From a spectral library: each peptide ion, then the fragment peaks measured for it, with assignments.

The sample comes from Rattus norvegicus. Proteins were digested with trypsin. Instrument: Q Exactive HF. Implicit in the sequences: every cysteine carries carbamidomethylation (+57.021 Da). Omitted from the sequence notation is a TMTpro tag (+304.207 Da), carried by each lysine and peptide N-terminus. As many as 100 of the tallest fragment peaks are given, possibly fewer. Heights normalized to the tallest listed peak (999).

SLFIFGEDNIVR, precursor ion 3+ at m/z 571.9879
```text
120.081 <999> (imm(F)),
158.092 <16> (y1-17),
159.076 <15> (int(GE-28)),
175.119 <129> (y1),
177.102 <22> (int(FG-28)),
187.071 <22> (int(GE)),
205.097 <35> (int(FG)),
230.077 <20> (int(DN)),
233.165 <30>,
257.161 <26> (y2-17),
274.187 <52> (y2),
305.215 <12> (tag ion),
343.161 <13> (int(DNI)),
364.252 <11> (a1),
374.236 <15>,
387.271 <26> (y3),
392.247 <166> (b1),
416.141 <22> (int(GEDN)),
449.167 <14> (int(FGED)),
477.336 <63> (a2),
484.204 <14>,
484.288 <21> (y4-17),
487.320 <53> (b2-18),
501.231 <16>,
501.315 <197> (y4),
505.331 <482> (b2),
512.198 <12>,
529.225 <16>,
546.183 <13>,
563.210 <12>,
599.313 <12> (y5-17),
616.341 <158> (y5),
624.404 <194> (a3),
631.272 <13>,
634.390 <11> (b3-18),
651.396 <17>,
652.399 <975> (b3),
676.293 <12>,
727.371 <19> (y6-18),
737.488 <69> (a4),
745.384 <131> (y6),
765.483 <310> (b4),
767.366 <14>,
784.395 <22> (y7-18),
785.382 <28> (y7-17),
802.405 <729> (y7),
912.553 <13> (b5),
931.462 <13> (y8-18),
932.451 <23> (y8-17),
949.474 <540> (y8),
1062.558 <57> (y9)
```
Match confidence: 0.99

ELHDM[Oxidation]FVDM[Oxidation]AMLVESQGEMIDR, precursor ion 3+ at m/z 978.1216
```text
110.071 <229> (imm(H)),
120.081 <32> (imm(F)),
138.055 <51>,
159.092 <55>,
175.119 <309> (y1),
204.087 <34>,
217.137 <29>,
230.170 <41>,
263.070 <67> (int(DM[Oxidation])),
273.119 <30> (y2-17),
290.146 <47> (y2),
305.215 <34> (tag ion),
323.225 <85>,
334.107 <54> (int(DM[Oxidation]A)),
399.715 <25>,
403.230 <36> (y3),
434.257 <166> (b1),
440.283 <34>,
451.320 <55>,
473.233 <27>,
547.341 <169> (b2),
656.405 <89> (a3),
684.401 <255> (b3),
720.336 <222> (y6),
750.433 <27>,
771.435 <36> (a4),
799.427 <724> (b4),
831.366 <39> (y7-17),
848.393 <112> (y7),
882.464 <267> (b5-64),
935.425 <516> (y8),
946.463 <757> (b5),
975.522 <32>,
1001.538 <145>,
1029.532 <174> (b6-64),
1046.455 <129> (y9-18),
1047.525 <35>,
1064.467 <729> (y9),
1065.535 <540> (a6),
1075.520 <33> (b6-18),
1093.531 <522> (b6),
1100.606 <95>,
1128.601 <109> (b7-64),
1163.536 <796> (y10),
1164.605 <228> (a7),
1192.600 <347> (b7),
1209.625 <32>,
1225.617 <30>,
1243.629 <467> (b8-64),
1276.622 <705> (y11),
1289.614 <57> (b8-18),
1307.627 <999> (b8),
1326.667 <101>,
1348.754 <112>,
1362.669 <33>,
1372.651 <40>,
1389.652 <46> (y12-18),
1390.664 <577> (b9-64),
1397.703 <94>,
1407.662 <414> (y12),
1415.694 <33>,
1433.707 <65>,
1436.652 <55> (b9-18),
1447.825 <45>,
1454.663 <759> (b9),
1460.692 <38> (y13-18),
1461.701 <519> (b10-64),
1478.698 <260> (y13),
1497.705 <116> (a10),
1500.750 <29>,
1507.690 <77> (b10-18),
1525.699 <860> (b10),
1528.745 <50>,
1561.737 <145> (y14-64),
1564.747 <53>,
1592.740 <184> (b11-64),
1625.735 <36> (y14),
1628.743 <59> (a11),
1631.903 <54>,
1656.739 <218> (b11),
1676.763 <252> (y15-64),
1703.940 <61>,
1705.825 <53> (b12-64),
1740.762 <63> (y15),
1760.961 <163>,
1769.824 <60> (b12),
1775.831 <60> (y16-64),
1798.856 <31>,
1832.037 <46>,
1860.030 <139>,
1877.057 <24>,
1922.900 <27> (y17-64),
1954.986 <131>,
1955.149 <121>,
1988.090 <202>,
2101.177 <28>,
2272.238 <52>,
2343.273 <56>,
2643.209 <29> (b20),
2804.351 <33>
```
Match confidence: 0.99

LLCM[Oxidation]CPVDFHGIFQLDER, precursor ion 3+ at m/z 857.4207
```text
110.071 <106> (imm(H)),
120.081 <62> (imm(F)),
136.076 <31>,
141.102 <25>,
169.097 <51>,
169.133 <55>,
175.119 <45> (y1),
197.128 <32>,
198.087 <40>,
230.170 <36>,
233.180 <18>,
252.135 <21>,
270.145 <66>,
285.134 <29>,
294.181 <40>,
296.126 <24>,
304.162 <130> (y2),
305.214 <43> (tag ion),
312.155 <36>,
321.156 <22>,
323.224 <17>,
339.166 <29>,
388.288 <19>,
407.265 <22>,
418.299 <51> (b1),
450.198 <18>,
451.320 <200>,
458.223 <23>,
468.209 <59>,
468.244 <20>,
486.219 <40>,
487.357 <18>,
515.351 <148>,
522.293 <63>,
531.383 <68> (b2),
550.389 <126>,
564.404 <36>,
600.403 <22>,
621.360 <24>,
628.436 <241>,
660.331 <18> (y5),
665.416 <144>,
678.448 <48>,
691.413 <68> (b3),
747.439 <19>,
756.494 <155>,
774.450 <29> (b4-64),
778.500 <146>,
807.399 <50> (y6),
815.531 <17>,
825.516 <202>,
838.447 <35> (b4),
841.510 <101>,
843.526 <141>,
877.568 <39>,
886.567 <39>,
896.553 <156>,
911.542 <37>,
914.561 <388>,
920.479 <29> (y7),
934.477 <46> (b5-64),
935.021 <23>,
951.649 <66>,
954.596 <21>,
970.484 <19> (a5),
974.621 <167>,
977.505 <205> (y8),
985.637 <45>,
987.510 <22>,
998.479 <55> (b5),
1013.632 <538>,
1041.627 <29>,
1071.674 <999>,
1114.564 <118> (y9),
1182.719 <26>,
1201.653 <42>,
1245.628 <34> (b8-64),
1261.633 <66> (y10),
1309.627 <21> (b8),
1337.811 <42>,
1376.660 <68> (y11),
1407.837 <18>,
1424.843 <125>,
1485.788 <24>,
1498.847 <29>,
1553.895 <18>,
1556.893 <85>,
1572.781 <70> (y13),
1586.779 <23> (b11-64),
1650.777 <18> (b11),
1650.936 <47>,
1714.019 <150>,
1720.972 <56>,
1738.972 <68>,
1858.048 <21>,
1886.043 <58>,
1999.125 <19>,
2350.138 <26>,
2422.193 <22>,
2506.254 <47>
```
Match confidence: 0.99

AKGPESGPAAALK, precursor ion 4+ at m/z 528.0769
```text
110.071 <31>,
115.087 <14>,
116.071 <21>,
141.102 <23> (int(PA-28)),
155.081 <21> (int(GP)),
157.133 <31>,
169.097 <26> (int(PA)),
187.108 <13>,
226.119 <13> (int(GPA)),
230.170 <39>,
233.180 <13>,
240.134 <16> (int(PAA)),
296.124 <12>,
305.214 <45> (tag ion),
323.225 <15>,
353.146 <10>,
358.717 <10>,
376.252 <30> (b1),
388.288 <25>,
419.257 <19>,
432.789 <11>,
440.283 <17>,
450.317 <13>,
451.320 <505> (y1),
502.295 <15>,
519.321 <15>,
520.305 <21>,
537.331 <14> (b5-18^2+),
562.352 <24>,
564.404 <266> (y2),
630.354 <16>,
633.389 <19>,
635.441 <150> (y3),
648.364 <90>,
656.379 <12>,
684.374 <13>,
693.416 <12>,
706.479 <66> (y4),
716.427 <28> (int(KGPE)),
734.437 <32>,
747.432 <52>,
750.442 <22>,
777.515 <26> (y5),
808.554 <99> (b2),
833.505 <15>,
865.575 <237> (b3),
905.547 <13>,
918.591 <21>,
962.628 <15> (b4),
990.629 <11>,
1060.666 <21>,
1061.591 <13>,
1063.675 <36> (a5),
1075.587 <19>,
1080.605 <43>,
1091.671 <189> (b5),
1103.589 <19>,
1107.603 <38>,
1142.680 <15>,
1150.709 <18> (a6),
1160.692 <120> (b6-18),
1175.691 <17>,
1178.703 <120> (b6),
1189.719 <18>,
1199.704 <28>,
1206.672 <18>,
1207.730 <35> (a7),
1217.713 <284> (b7-18),
1219.698 <17>,
1235.724 <999> (b7),
1243.683 <11>,
1247.693 <28>,
1262.723 <69>,
1314.767 <11> (b8-18),
1318.729 <33>,
1332.777 <50> (b8),
1361.792 <24>,
1375.819 <94> (a9),
1389.765 <16>,
1403.814 <337> (b9),
1446.856 <35> (a10),
1474.851 <184> (b10),
1517.899 <10> (a11),
1545.888 <77> (b11)
```
Match confidence: 0.99

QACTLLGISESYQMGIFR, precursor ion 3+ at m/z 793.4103
```text
110.071 <29>,
120.081 <73> (imm(F)),
136.076 <75> (imm(Y)),
143.118 <85> (int(LG-28)),
153.066 <57>,
158.092 <21> (y1-17),
159.092 <16>,
171.076 <31>,
171.113 <40> (int(LG)),
175.119 <150> (y1),
187.144 <36> (int(TL-28)),
189.087 <26> (int(SE-28)),
190.097 <19>,
199.071 <17> (int(SE-18)),
199.180 <17>,
201.123 <20> (int(IS)),
215.139 <18> (int(TL)),
217.082 <56> (int(SE)),
217.140 <15>,
223.108 <34> (int(SY-28)),
230.170 <24>,
240.134 <26> (int(GIS-18)),
251.103 <14> (int(SY)),
258.145 <28> (int(GIS)),
284.197 <27> (int(LLG)),
286.103 <35> (int(SES-18)),
292.129 <28> (int(YQ)),
304.114 <39> (int(SES)),
305.161 <63> (y2-17),
305.214 <29> (tag ion),
322.187 <128> (y2),
323.225 <17>,
369.178 <16>,
379.161 <25> (int(SYQ)),
405.278 <14> (a1),
433.273 <225> (b1),
435.272 <45> (y3),
449.167 <18>,
451.320 <30>,
492.293 <194> (y4),
504.310 <277> (b2),
521.336 <35>,
573.331 <178>,
606.306 <23> (y5-17),
623.333 <201> (y5),
630.353 <30>,
636.346 <36> (a3),
645.377 <36>,
656.369 <272>,
664.341 <260> (b3),
674.379 <362>,
680.392 <24>,
719.385 <20>,
721.361 <77>,
733.382 <16>,
734.366 <48> (y6-17),
737.388 <16>,
737.394 <69> (a4),
741.457 <71>,
747.378 <511> (b4-18),
751.392 <234> (y6),
764.386 <25>,
765.388 <937> (b4),
796.499 <35>,
834.445 <35>,
850.477 <118> (a5),
860.461 <317> (b5-18),
877.469 <20>,
878.472 <824> (b5),
909.584 <25>,
914.455 <299> (y7),
963.562 <28> (a6),
983.478 <14> (y8-18),
984.467 <24> (y8-17),
991.556 <318> (b6),
1001.487 <533> (y8),
1030.569 <20> (b7-18),
1048.578 <638> (b7),
1079.689 <14>,
1112.519 <52> (y9-18),
1130.530 <364> (y9),
1133.668 <14> (a8),
1161.663 <78> (b8),
1181.533 <17>,
1199.547 <84> (y10-18),
1217.562 <999> (y10),
1248.695 <21> (b9),
1312.636 <15> (y11-18),
1330.646 <150> (y11),
1361.829 <22>,
1369.654 <73> (y12-18),
1387.668 <690> (y12),
1482.741 <16> (y13-18),
1490.865 <76>,
1500.752 <186> (y13),
1507.918 <25>,
1613.838 <16> (y14),
1621.904 <50>,
1673.812 <20>,
1744.846 <25>
```
Match confidence: 0.99

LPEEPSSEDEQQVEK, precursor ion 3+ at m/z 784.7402
```text
110.071 <16>,
146.092 <24>,
147.076 <13>,
157.097 <19> (int(PS-28)),
167.081 <24> (int(PS-18)),
183.113 <32>,
185.092 <33> (int(PS)),
199.071 <22> (int(SE-18)),
200.139 <23>,
217.082 <52> (int(SE)),
227.066 <16> (int(ED-18)),
227.103 <23> (int(PE)),
230.170 <62>,
233.180 <19>,
236.103 <30>,
239.114 <36>,
240.098 <102> (int(EQ-18)),
245.077 <77> (int(ED)),
254.114 <41>,
257.124 <54> (int(QQ)),
258.109 <27> (int(EQ)),
305.214 <86> (tag ion),
323.225 <21>,
332.109 <43> (int(SED)),
339.166 <17>,
351.130 <18>,
355.125 <24> (int(DEQ-18)),
356.145 <37> (int(PEE)),
368.156 <21>,
373.135 <39> (int(DEQ)),
383.156 <41>,
388.289 <40>,
390.304 <90> (a1),
401.166 <31> (int(EPSS)),
417.295 <38>,
418.298 <698> (b1),
450.317 <21>,
451.320 <342> (y1),
461.152 <19> (int(SEDE)),
484.167 <17>,
498.183 <29>,
516.194 <159> (int(PSSED)),
562.352 <140> (y2-18),
579.360 <42>,
580.362 <778> (y2),
609.215 <13>,
616.399 <22> (a3),
617.241 <15>,
627.225 <24>,
644.394 <215> (b3),
645.236 <74> (int(PSSEDE)),
662.262 <30>,
678.429 <25>,
679.431 <483> (y3),
745.441 <97> (a4),
755.284 <25>,
755.425 <28> (b4-18),
756.311 <18>,
772.434 <51>,
773.299 <79>,
773.436 <999> (b4),
789.479 <76> (y4-18),
790.327 <17>,
790.463 <96> (y4-17),
807.490 <171> (y4),
853.319 <17>,
870.487 <30> (b5),
871.331 <58>,
884.328 <21>,
900.511 <17>,
901.351 <47>,
901.497 <14>,
917.537 <52> (y5-18),
918.522 <53> (y5-17),
929.526 <16> (a6),
935.549 <45> (y5),
939.509 <44> (b6-18),
957.521 <142> (b6),
1000.369 <32>,
1008.531 <17>,
1017.399 <14>,
1026.543 <46> (b7-18),
1029.553 <17>,
1044.553 <61> (b7),
1064.590 <19> (y6),
1110.423 <13>,
1128.433 <33>,
1145.600 <19> (a8),
1155.585 <40> (b8-18),
1173.596 <118> (b8),
1179.618 <22> (y7),
1256.490 <21>,
1270.612 <14> (b9-18),
1288.623 <111> (b9),
1389.673 <18> (a10),
1417.666 <119> (b10),
1545.725 <43> (b11),
1579.779 <13> (y11),
1655.766 <14> (b12-18),
1673.781 <58> (b12)
```
Match confidence: 0.99